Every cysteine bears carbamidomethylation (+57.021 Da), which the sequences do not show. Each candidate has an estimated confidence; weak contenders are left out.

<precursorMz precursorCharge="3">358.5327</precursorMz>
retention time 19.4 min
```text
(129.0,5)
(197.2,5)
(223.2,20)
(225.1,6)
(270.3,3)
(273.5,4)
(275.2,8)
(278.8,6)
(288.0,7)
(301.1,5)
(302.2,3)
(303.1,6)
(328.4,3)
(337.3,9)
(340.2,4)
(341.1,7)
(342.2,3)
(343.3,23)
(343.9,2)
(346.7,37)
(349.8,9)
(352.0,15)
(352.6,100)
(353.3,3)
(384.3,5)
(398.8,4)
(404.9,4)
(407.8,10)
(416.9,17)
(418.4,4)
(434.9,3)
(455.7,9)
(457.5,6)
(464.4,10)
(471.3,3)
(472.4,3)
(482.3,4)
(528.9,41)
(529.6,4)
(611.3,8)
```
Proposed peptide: EESQQLIVK
Chance of being right: 85%
Other possibilities: nothing close
Mods: none
Calculated mass: 1072.5764 Da
Mass error: -0.2 ppm
Neutral mass: 1072.576 Da
Identified fragments: [(352.6, "prec-H2O+++"), (455.7, "b8-H2O++ or b8-NH3++"), (464.4, "b8++"), (472.4, "y4")]

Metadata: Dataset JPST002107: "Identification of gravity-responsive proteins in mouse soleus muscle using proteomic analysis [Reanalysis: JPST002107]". Species of origin: Mus musculus. Sample details: strain: C57BL/6J; material: soleus muscle; treatment: hypergravity. For digestion, trypsin was used. Tandem mass spectra were obtained on LTQ Orbitrap Elite. The fragment scans are low resolution (about ±0.5 m/z).